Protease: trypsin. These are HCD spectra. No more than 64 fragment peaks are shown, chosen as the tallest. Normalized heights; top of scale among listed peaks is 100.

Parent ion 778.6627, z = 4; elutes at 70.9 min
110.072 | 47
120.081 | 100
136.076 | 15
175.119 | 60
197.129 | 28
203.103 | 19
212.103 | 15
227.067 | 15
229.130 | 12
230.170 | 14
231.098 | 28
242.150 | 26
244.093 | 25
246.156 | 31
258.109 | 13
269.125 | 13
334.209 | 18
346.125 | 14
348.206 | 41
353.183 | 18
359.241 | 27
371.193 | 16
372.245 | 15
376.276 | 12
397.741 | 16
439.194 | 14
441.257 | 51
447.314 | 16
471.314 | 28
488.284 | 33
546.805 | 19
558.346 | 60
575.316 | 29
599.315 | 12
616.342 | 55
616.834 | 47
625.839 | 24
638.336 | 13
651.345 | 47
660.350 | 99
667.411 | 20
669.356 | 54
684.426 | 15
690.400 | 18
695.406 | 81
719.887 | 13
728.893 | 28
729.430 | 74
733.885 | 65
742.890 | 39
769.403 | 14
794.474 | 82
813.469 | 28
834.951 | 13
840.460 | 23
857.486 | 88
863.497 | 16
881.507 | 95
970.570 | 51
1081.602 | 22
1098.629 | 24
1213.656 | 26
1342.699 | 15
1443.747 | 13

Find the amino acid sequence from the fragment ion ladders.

Precursor m/z 778.6627 at 4+ works out to 3110.622 Da neutral mass.

y ions in order from the C-terminus, measured from water plus a proton (19.018):
y1 175.119: +156.101 = R
y2 246.156: +71.037 = A
y3 359.241: +113.085 = L/I
y4 488.284: +129.043 = E
y5 616.342: +128.058 = Q
y6 729.430: +113.088 = L/I
y7 857.486: +128.056 = Q
y8 970.570: +113.084 = L/I
y9 1098.629: +128.059 = Q
y10 1213.656: +115.027 = D
y11 1342.699: +129.043 = E
y12 1443.747: +101.048 = T
Intact peptide (MH+) less the final y ion: 1667.88 = a stretch that the mass alone does not identify

b ladder, read from the N-terminal end, beginning with a proton (1.007):
b2 372.245: +371.238 = tentatively A + A, after taking off the terminal +229.16
b3 471.314: +99.069 = V
b4 558.346: +87.032 = S
b5 695.406: +137.060 = H
b6 794.474: +99.068 = V
b7 881.507: +87.033 = S

Given the precursor mass, the b ion at 881.507 and the y ion at 1443.747 break bonds that are 787.38 apart: a stretch that the mass alone does not identify

Partial sequence: (371.238 Da)VSHVS(787.38 Da)TEDQLQLQELAR. Read L as L or I.

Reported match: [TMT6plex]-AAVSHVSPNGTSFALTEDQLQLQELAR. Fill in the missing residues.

- [TMT6plex]-AA: calculated 371.237, observed 371.238
- PNGTSFAL: calculated 787.386, observed 787.38
The peptide's calculated mass is 3110.620 Da.

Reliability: confident
Assignments:
175.119	y1
246.156	y2
359.241	y3
488.284	y4
616.342	y5
729.430	y6
857.486	y7
970.570	y8
1098.629	y9
1213.656	y10
1342.699	y11
1443.747	y12
372.245	b2
471.314	b3
558.346	b4
695.406	b5
348.206	b5(2+)
794.474	b6
397.741	b6(2+)
881.507	b7
441.257	b7(2+)
546.805	b9(2+)
575.316	b10(2+)
625.839	b11(2+)
669.356	b12(2+)
742.890	b13(2+)
834.951	b15(2+)
229.130	y2-NH3
599.315	y5-NH3
840.460	y7-NH3
1081.602	y9-NH3
863.497	b7-H2O
616.834	b11-H2O(2+)
660.350	b12-H2O(2+)
733.885	b13-H2O(2+)
769.403	b14-H2O(2+)
667.411	a5
203.103	TE-CO internal
212.103	PN internal
231.098	TE internal
242.150	QL internal
244.093	DQ internal
258.109	QE internal
269.125	PNG internal
346.125	TED internal
353.183	LQE-H2O internal
371.193	LQE internal
110.072	H immonium
120.081	F immonium
230.170	intact tag